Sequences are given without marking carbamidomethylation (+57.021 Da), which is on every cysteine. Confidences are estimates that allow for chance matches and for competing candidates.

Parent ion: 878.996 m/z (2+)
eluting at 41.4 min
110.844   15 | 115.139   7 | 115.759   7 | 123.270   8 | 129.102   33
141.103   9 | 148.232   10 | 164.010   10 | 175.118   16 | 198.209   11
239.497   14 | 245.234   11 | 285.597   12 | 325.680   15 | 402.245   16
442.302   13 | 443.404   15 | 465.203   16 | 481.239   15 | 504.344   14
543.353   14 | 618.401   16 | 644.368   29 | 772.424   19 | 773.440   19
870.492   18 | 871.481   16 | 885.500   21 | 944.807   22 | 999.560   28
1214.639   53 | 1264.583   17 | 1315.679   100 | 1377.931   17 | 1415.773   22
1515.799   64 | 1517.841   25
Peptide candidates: {"KLTVTSQNLQLENLR": "99%"}
Mods: none
Elemental formula: C75H133N23O25
Share of listed intensity explained: 51%
Protein: HLA class II histocompatibility antigen gamma chain (CD74, P04233)
Organism: Homo sapiens
Neutral mass: 1755.977 Da
Order taken from the database: K1-L2, T3-V4, S6-Q7, L11-E12, N13-L14
Matched peaks: y1 175.12, y3 402.25, b4 442.30, b5 543.35, y5 644.37, y6 772.42, parent-NH3²⁺ 870.49, y7 885.50, y8 999.56, y10 1214.64, y11 1315.68, y13 1515.80

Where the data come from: Material from Homo sapiens was analysed. Fragmentation | HCD.